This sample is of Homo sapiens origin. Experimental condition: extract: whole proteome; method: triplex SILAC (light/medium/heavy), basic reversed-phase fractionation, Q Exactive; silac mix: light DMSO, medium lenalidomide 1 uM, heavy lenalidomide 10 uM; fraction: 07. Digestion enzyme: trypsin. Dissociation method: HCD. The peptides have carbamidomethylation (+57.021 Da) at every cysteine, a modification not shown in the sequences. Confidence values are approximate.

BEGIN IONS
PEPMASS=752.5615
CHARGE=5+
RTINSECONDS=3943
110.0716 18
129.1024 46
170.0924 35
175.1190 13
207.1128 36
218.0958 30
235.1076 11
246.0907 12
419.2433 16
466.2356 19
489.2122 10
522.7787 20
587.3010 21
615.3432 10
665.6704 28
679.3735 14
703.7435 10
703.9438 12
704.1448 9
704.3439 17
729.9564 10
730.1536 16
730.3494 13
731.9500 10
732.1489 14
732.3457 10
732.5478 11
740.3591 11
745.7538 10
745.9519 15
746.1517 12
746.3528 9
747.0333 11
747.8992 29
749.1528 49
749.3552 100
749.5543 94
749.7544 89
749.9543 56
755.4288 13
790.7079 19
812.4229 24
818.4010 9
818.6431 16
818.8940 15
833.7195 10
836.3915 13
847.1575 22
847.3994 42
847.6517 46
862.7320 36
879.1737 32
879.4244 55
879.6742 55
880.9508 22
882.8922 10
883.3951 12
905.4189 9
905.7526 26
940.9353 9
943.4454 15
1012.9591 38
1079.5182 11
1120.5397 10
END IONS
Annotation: y1 at 175.1190 | y3 at 419.2433 | y10++ at 615.3432 | y11++ at 679.3735 | y12++ at 747.8992 | y13++ at 812.4229 | y14++ at 880.9508 | y16+++ at 665.6704 | y18+++ at 747.0333 | y19+++ at 790.7079 | y20+++ at 833.7195 | y21+++ at 862.7320 | y22+++ at 905.7526 | y23+++ at 943.4454 | b2 at 246.0907 | b4 at 489.2122 | b8++ at 466.2356 | b9++ at 522.7787 | b10++ at 587.3010 | b15++ at 882.8922 | a2 at 218.0958 | precursor-NH3^5 at 749.1528 | imm. H at 110.0716 | precursor-NH3^5 iso1 at 749.3552 | precursor-NH3^5 iso2 at 749.5543 | precursor-NH3^5 iso3 at 749.7544 | b15++ iso1 at 883.3951
Likeliest peptide: NMKDAKDKLESEMEDAYHEHQANLLRQDLMR (almost certain)
Formula: C156H252N48O54S3 | Theoretical neutral mass: 3757.7611 Da | From protein: Splicing factor, proline- and glutamine-rich (SFPQ, P23246) | Species: Homo sapiens | Neutral mass: 3757.771 Da